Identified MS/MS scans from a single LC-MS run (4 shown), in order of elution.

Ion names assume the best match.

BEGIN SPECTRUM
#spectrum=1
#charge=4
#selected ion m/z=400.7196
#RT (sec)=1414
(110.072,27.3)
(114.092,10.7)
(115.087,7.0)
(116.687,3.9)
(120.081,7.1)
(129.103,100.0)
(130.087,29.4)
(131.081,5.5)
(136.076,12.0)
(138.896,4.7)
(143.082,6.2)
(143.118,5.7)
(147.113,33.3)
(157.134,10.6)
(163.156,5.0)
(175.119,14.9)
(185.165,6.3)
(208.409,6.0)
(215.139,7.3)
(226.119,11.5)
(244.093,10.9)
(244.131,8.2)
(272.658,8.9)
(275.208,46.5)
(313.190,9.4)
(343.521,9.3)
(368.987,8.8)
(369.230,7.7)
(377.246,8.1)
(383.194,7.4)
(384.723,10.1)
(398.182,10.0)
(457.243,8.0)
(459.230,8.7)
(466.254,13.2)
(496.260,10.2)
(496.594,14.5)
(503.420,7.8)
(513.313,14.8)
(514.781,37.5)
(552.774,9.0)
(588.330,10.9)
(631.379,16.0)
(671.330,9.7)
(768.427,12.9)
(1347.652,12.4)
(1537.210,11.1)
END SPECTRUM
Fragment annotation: y1 +K at 147.113, y2 +K at 275.208, y5 +LQD at 631.379, y6++ +H at 384.723, y7++ +Y at 466.254, y8++ +P at 514.781, y8+++ at 343.521, y12+++ at 496.260, y1-H2O at 129.103, y1-NH3 at 130.087, y11-NH3++ at 671.330, internal-QD at 244.093, internal-DK at 244.131, internal-PYH at 398.182, immonium H at 110.072, immonium Y at 136.076, y12+++ M+1 at 496.594
ID: IKQDSPYHLQDKK
Reliability: firm
PTMs: none | Calculated monoisotopic mass: 1598.8417 Da | Explained intensity: 61% | Bonds covered: 7 of 12 | Protein: Protein AKNAD1 (AKNAD1, Q5T1N1) | Organism: Homo sapiens | Observed mass: 1598.849 Da | Residues the ladder does not order: K2-S5, L9-D11

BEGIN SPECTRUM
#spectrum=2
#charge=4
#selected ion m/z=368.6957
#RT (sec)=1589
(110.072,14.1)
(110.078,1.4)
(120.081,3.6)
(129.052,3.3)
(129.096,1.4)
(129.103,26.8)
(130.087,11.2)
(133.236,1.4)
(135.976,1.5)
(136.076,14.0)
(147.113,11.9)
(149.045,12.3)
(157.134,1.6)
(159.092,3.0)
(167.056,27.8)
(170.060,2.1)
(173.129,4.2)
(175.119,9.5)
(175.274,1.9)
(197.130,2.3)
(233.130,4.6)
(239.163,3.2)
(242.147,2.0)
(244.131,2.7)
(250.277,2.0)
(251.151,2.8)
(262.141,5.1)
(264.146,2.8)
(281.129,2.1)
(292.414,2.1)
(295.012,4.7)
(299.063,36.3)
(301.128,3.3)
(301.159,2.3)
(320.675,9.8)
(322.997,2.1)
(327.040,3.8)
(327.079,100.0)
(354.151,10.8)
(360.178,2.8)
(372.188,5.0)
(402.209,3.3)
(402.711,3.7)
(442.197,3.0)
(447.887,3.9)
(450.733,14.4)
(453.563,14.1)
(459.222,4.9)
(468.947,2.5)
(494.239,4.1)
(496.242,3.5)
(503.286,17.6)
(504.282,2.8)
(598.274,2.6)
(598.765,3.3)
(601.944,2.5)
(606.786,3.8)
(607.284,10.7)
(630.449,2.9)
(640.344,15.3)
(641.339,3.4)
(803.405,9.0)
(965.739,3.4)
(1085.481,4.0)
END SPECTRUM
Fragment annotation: y1 +K at 147.113, y2 +D at 262.141, y4 +LQ at 503.286, y5 +H at 640.344, y5++ at 320.675, y6 +Y at 803.405, y6++ at 402.209, y7++ +P at 450.733, y11+++ at 453.563, y1-H2O at 129.103, y1-NH3 at 130.087, y2-H2O at 244.131, y3-H2O at 372.188, y9-NH3 at 1085.481, y10-H2O++ at 606.786, y10-NH3++ at 607.284, internal-KQDS at 459.222, internal-HLQD at 494.239, immonium H at 110.072, immonium Y at 136.076
ID: IKQDSPYHLQDK
Reliability: firm
PTMs: none | Calculated monoisotopic mass: 1470.7467 Da | Explained intensity: 40% | Bonds covered: 7 of 11 | Protein: Protein AKNAD1 (AKNAD1, Q5T1N1) | Organism: Homo sapiens | Observed mass: 1470.754 Da | Residues the ladder does not order: K2-S5, L9-Q10

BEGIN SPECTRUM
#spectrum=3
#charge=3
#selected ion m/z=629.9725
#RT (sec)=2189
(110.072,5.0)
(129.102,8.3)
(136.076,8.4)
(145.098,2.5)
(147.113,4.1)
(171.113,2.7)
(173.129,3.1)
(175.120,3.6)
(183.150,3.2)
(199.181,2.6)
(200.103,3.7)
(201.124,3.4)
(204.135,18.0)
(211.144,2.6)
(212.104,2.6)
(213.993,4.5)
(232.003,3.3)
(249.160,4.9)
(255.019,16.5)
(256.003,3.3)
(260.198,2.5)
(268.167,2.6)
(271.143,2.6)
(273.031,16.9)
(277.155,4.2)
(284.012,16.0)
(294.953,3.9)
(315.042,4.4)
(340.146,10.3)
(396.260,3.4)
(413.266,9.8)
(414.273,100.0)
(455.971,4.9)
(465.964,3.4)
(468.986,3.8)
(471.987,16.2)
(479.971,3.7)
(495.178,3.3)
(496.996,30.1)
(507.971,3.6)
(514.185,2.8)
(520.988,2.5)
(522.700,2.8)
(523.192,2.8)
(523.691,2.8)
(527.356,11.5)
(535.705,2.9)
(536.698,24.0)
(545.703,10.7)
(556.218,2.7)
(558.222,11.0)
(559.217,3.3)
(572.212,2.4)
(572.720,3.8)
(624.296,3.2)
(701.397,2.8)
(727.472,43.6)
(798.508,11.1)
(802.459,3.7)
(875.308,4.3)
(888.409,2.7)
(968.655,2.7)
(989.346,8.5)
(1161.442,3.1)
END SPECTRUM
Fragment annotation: y1 +K at 147.113, y2 +G at 204.135, y4 +PL at 414.273, y5 +I at 527.356, y7 +VT at 727.472, y8 +A at 798.508, b3 +AMH at 340.146, b5 +SE at 556.218, b9 at 989.346, b9++ at 495.178, b10++ +T at 545.703, b11 +A at 1161.442, y1-H2O at 129.102, y4-H2O at 396.260, b10-H2O++ at 536.698, b11-H2O++ at 572.212, precursor-NH3+++ at 624.296, internal-AV at 171.113, internal-VT-CO at 173.129, internal-IP-CO at 183.150, internal-VT at 201.124, internal-IP at 211.144, internal-PLG at 268.167, immonium H at 110.072
ID: AMHSETC[Carbamidomethyl]GN[Deamidated]TAVTIPLGK
Reliability: firm
PTMs: carbamidomethylation on C7 and deamidation on N9 | Calculated monoisotopic mass: 1886.8866 Da | Explained intensity: 56% | Bonds covered: 9 of 17 | Protein: Protein AKNAD1 (AKNAD1, Q5T1N1) | Organism: Homo sapiens | Observed mass: 1886.896 Da | Residues the ladder does not order: A1-H3, S4-E5, T6-N9, V12-T13, P15-L16

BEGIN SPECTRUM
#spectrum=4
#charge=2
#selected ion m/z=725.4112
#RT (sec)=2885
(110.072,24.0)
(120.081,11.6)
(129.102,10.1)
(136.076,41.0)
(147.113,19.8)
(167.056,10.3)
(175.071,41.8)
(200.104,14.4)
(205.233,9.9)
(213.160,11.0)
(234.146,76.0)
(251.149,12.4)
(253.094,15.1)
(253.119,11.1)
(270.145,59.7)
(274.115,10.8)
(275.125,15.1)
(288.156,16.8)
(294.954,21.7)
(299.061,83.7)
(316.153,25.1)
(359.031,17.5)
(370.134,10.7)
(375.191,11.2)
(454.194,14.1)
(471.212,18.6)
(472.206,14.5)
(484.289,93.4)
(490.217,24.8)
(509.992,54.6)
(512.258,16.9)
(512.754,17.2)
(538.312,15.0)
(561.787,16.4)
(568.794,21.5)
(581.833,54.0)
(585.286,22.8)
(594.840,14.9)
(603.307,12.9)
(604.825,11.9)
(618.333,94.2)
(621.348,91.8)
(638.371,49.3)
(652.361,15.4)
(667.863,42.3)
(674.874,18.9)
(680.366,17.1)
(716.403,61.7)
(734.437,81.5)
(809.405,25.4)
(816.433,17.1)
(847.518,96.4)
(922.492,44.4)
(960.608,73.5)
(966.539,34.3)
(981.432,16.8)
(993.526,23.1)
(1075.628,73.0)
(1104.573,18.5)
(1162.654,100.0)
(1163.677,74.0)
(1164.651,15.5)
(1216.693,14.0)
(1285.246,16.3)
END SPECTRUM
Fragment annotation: y1 +K at 147.113, y2 +S at 234.146, y4 +HL at 484.289, y5 +H at 621.348, y6 +L at 734.437, y7 +L at 847.518, y8 +I at 960.608, y9 +D at 1075.628, y9++ at 538.312, y10 +S at 1162.654, y10++ at 581.833, y11++ +I at 638.371, b2 +SS at 175.071, b3 +I at 288.156, b4 +S at 375.191, b5 +D at 490.217, b6 +I at 603.307, b9 +LLH at 966.539, b12++ +HLS at 652.361, y1-H2O at 129.102, b3-H2O at 270.145, b5-H2O at 472.206, b6-H2O at 585.286, precursor-H2O++ at 716.403, internal-LH at 251.149, internal-HH at 275.125, internal-ISD at 316.153, immonium H at 110.072
ID: SSISDILLHHLSK
Reliability: firm
PTMs: none | Calculated monoisotopic mass: 1448.7987 Da | Explained intensity: 58% | Bonds covered: 10 of 12 | Protein: Protein AKNAD1 (AKNAD1, Q5T1N1) | Organism: Homo sapiens | Observed mass: 1448.808 Da | Residues the ladder does not order: H10-L11

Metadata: Source organism: Homo sapiens. The proteins were cleaved with trypsin. Acquired with HCD fragmentation.